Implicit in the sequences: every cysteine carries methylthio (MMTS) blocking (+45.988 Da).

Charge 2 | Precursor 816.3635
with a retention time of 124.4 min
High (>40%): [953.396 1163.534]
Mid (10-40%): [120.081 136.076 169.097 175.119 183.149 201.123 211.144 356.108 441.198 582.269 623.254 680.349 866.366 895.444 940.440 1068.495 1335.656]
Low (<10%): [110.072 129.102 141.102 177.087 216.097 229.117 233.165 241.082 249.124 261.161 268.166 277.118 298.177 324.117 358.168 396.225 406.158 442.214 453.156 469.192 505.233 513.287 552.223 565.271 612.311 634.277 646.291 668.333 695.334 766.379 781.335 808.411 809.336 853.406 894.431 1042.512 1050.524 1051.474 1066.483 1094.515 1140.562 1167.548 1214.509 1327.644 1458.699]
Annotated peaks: 175.119 y1; 183.149 int IP-28; 201.123 int IS; 211.144 int IP; 229.117 int DI; 241.082 b2; 298.177 int PIS; 324.117 y2; 356.108 b3; 441.198 a4; 453.156 y3; 469.192 b4; 552.223 y4; 582.269 y10^2; 612.311 int PISGWA; 809.336 y6; 866.366 y7; 953.396 y8; 1066.483 y9; 1163.534 y10
First choice: (-17.03)-QEDIPISGWAVECR (almost certain)
Modifications: cyclisation to pyroglutamate on the N-terminus
Molecular formula: C70H106N18O23S2
Intensity explained: 56%
Backbone bonds with an ion: 11 of 13
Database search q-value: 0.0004
Taxon: Rattus norvegicus
Residues the ladder does not order: Q1-E2, W9-A10

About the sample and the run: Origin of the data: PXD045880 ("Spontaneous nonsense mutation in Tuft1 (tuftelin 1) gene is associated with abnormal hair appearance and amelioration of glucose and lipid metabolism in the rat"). Species of origin: Rattus norvegicus. The sample: strain: BXH6 recombinant inbred; material: liver; genotype: Tuft1 nonsense mutant. Protein digestion was performed with trypsin. Spectra were recorded on Orbitrap Exploris 480 using HCD fragmentation.